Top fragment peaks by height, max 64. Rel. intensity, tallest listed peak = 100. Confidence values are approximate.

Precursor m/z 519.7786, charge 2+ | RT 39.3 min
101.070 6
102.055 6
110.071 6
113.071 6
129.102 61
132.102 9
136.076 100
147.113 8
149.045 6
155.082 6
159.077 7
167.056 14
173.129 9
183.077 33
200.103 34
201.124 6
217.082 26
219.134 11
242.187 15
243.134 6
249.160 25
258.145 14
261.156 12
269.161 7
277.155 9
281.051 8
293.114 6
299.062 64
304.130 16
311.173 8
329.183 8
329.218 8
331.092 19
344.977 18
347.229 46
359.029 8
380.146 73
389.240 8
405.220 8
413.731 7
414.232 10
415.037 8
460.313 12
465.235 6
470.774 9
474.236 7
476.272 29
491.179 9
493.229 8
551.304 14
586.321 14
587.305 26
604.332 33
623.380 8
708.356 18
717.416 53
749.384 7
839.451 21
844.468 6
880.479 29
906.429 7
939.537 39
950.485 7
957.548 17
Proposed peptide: AQSEYIKSL
Confidence: secure, 99%
Elemental formula: C46H75N11O16
Matched intensity: 34%
From protein: Coiled-coil domain-containing protein 77 (CCDC77, Q9BR77)
Residues: 341-349
Neutral mass: 1037.543 Da
Annotation: 101.070 [Q immonium] | 102.055 [E immonium] | 132.102 [y1] | 136.076 [Y immonium] | 183.077 [b2-NH3] | 200.103 [b2] | 201.124 [y2-H2O] | 219.134 [y2] | 329.218 [y3-H2O] | 347.229 [y3] | 380.146 [int(SEY)] | 460.313 [y4] | 493.229 [int(SEYI)] | 623.380 [y5] | 839.451 [y7] | 950.485 [y8-NH3]
Probable co-eluting peptide: GTYLQSIEK (2+, m/z 519.78): 147.113 [y1] | 159.077 [b2] | 389.240 [y3] | 476.272 [y4] | 604.332 [y5] | 717.416 [y6] | 880.479 [y7]

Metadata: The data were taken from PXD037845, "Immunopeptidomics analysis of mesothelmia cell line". Organism(s): Homo sapiens. The analysis was done without digesting the sample with a protease. The instrument used was Orbitrap Fusion.